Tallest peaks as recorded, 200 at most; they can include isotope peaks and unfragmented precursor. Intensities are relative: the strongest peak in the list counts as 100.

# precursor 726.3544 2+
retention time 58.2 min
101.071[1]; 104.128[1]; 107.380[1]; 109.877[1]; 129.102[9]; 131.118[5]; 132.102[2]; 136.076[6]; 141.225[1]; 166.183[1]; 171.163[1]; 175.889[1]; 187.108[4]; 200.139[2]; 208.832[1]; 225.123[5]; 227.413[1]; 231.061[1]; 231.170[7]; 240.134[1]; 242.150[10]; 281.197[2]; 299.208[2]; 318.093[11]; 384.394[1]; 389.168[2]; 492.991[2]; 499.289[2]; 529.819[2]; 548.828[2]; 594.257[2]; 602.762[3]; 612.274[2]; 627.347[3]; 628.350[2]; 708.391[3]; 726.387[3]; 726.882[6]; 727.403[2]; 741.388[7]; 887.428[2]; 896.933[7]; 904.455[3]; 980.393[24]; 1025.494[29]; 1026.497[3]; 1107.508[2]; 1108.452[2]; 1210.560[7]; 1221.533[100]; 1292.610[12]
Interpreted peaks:
ion	m/z
y1	132.102
y2	231.170
y10	1210.560
b2	242.150
b4	499.289
b5	627.347
b6	741.388
b7	904.455
b10	1221.533
b2-17	225.123
b7-17	887.428
b10-17^2+	602.762
internal-DD	231.061
internal-SDD	318.093
imm Q	101.071
imm Y	136.076
b5 isotope	628.350
Candidates, best first:
1) LQKEQNYSDDVL (confidence 0.99)
Molecular formula: C62H98N16O24; Precursor mass error: +0.2 ppm; Cleavages seen: 7 of 11; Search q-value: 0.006; From protein: Amyloid-beta precursor protein (APP, P05067); Organism: Homo sapiens; Order not fixed by the main ion series: L1-Q2, K3-E4, S8-D10

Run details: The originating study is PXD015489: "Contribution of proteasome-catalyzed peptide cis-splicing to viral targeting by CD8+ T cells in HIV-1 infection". This one is from Homo sapiens. Conditions of this sample: strain: CD4.221 HLA-C*03:03 transfectant; material: B cell line cells; treatment: HIV-1 NL4-3 infection; extract: HLA class I-bound peptides (W6/32 immunoprecipitation). Digestion: none; peptides measured without protease treatment. Run on Orbitrap Fusion Lumos.